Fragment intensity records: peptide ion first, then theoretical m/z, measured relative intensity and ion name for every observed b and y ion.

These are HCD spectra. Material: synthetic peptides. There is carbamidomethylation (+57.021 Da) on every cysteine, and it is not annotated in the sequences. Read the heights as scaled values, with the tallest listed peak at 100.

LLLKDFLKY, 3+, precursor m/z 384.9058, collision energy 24
463.771, 100 y7++
520.313, 70 y8++
227.175, 14 b2+
685.356, 13 y5+
407.229, 9 y6++
813.451, 9 y6+
182.081, 6 y1+
310.176, 6 y2+
730.450, 5 b6+
423.260, 3 y3+
570.329, 3 y4+
926.535, 2 y7+

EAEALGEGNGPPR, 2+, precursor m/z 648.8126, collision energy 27
783.374, 100 y8+
896.458, 30 y9+
597.310, 20 y6+
967.496, 20 y10+
201.087, 17 b2+
401.167, 13 b4+
726.353, 12 y7+
330.130, 11 b3+
369.224, 8 y3+
426.246, 8 y4+
514.251, 8 b5+
1096.538, 6 y11+
448.733, 5 y9++
540.289, 4 y5+
548.773, 3 y11++
272.172, 2 y2+
484.251, 2 y10++
571.272, 2 b6+
700.315, 2 b7+
928.401, 2 b10+

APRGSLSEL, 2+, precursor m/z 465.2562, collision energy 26
798.410, 100 b8+
669.368, 52 b7+
132.102, 41 y1+
582.336, 36 b6+
399.709, 24 b8++
261.145, 6 y2+
335.188, 5 b7++
348.177, 4 y3+
469.252, 3 b5+
291.672, 2 b6++
325.198, 2 b3+
429.738, 2 y8++
761.415, 1 y7+

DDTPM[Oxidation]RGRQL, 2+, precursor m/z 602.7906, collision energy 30
487.764, 100 y8++
545.277, 35 y9++
473.214, 6 b8++
231.061, 3 b2+
437.240, 3 y7++
473.283, 3 y4+
537.243, 3 b9++
332.109, 2 b3+

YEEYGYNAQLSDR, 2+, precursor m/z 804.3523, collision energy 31
1023.485, 100 y9+
293.113, 98 b2+
1186.549, 58 y10+
422.156, 51 b3+
803.401, 49 y7+
1315.591, 44 y11+
689.358, 32 y6+
966.464, 30 y8+
377.178, 29 y3+
490.262, 27 y4+
175.119, 23 y1+
618.321, 21 y5+
290.146, 6 y2+
1444.634, 5 y12+
642.241, 3 b5+
585.219, 2 b4+
593.778, 2 y10++
805.304, 1 b6+
990.384, 1 b8+

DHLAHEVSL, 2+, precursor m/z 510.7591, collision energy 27
352.162, 100 b6++
401.696, 52 b7++
219.134, 50 y2+
445.212, 48 b8++
703.316, 46 b6+
253.093, 39 b2+
802.384, 31 b7+
574.273, 18 b5+
366.177, 14 b3+
437.214, 14 b4+
768.425, 13 y7+
132.102, 11 y1+
287.640, 11 b5++
655.341, 7 y6+
889.416, 7 b8+
453.246, 6 y8++
318.202, 4 y3+
584.304, 4 y5+
110.071, 1 immonium H
447.245, 1 y4+